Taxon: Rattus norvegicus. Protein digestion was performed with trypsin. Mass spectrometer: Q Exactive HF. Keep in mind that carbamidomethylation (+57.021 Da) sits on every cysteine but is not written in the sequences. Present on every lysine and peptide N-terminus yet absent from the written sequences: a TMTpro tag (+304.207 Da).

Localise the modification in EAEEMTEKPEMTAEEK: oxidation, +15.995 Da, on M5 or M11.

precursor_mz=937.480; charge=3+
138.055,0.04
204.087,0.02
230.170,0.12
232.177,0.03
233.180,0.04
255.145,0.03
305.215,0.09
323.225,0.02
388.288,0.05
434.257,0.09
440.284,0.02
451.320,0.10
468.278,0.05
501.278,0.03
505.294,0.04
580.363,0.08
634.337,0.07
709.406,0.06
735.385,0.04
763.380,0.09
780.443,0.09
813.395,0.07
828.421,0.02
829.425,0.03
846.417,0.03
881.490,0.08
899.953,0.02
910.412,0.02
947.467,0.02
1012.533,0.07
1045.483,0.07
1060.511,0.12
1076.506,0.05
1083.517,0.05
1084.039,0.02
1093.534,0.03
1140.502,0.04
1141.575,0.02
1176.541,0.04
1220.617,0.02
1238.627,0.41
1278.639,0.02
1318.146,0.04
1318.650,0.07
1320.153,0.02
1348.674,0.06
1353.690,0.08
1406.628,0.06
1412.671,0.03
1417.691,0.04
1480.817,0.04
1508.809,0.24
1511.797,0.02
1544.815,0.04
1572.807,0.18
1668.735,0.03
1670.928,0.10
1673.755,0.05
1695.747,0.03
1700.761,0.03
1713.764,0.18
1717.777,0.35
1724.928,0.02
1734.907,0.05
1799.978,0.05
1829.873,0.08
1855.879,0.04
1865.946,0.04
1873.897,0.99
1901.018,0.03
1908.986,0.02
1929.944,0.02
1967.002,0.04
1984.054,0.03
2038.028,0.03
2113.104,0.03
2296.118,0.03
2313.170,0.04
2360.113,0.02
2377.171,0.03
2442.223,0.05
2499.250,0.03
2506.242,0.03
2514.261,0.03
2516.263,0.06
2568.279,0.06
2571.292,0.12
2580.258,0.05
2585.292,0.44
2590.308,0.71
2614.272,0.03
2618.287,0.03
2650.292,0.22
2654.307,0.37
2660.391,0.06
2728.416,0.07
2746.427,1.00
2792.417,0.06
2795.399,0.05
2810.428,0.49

The ions y8 at 1238.627, b8 at 1572.807 and y9 at 1670.928 fit M5 and not M11. The modification is assigned to M5: EAEEM(+15.99)TEKPEMTAEEK.

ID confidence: firm, 99%
Explained peaks:
- whole tag, 305.215
- b1, 434.257
- y1, 451.320
- b2, 505.294
- y2, 580.363
- b3, 634.337
- y3, 709.406
- a4, 735.385
- b4, 763.380
- y4, 780.443
- b5-CH4SO, 846.417
- y5, 881.490
- b10^2, 899.953
- b5, 910.412
- b6-CH4SO, 947.467
- y6, 1012.533
- b7-CH4SO, 1076.506
- b7, 1140.502
- y7, 1141.575
- y8-H2O, 1220.617
- y8, 1238.627
- b8-CH4SO, 1508.809
- a8, 1544.815
- b8, 1572.807
- y9, 1670.928
- b10-CH4SO, 1734.907
- y10, 1799.978
- b11-CH4SO, 1865.946
- y11, 1901.018
- b11, 1929.944
- b12-CH4SO, 1967.002
- y12-CH4SO, 1984.054
- b13-CH4SO, 2038.028
- y13-CH4SO, 2113.104
- b15-CH4SO, 2296.118
- y15-CH4SO, 2313.170
- b15, 2360.113
- y15, 2377.171
- prec, 2810.428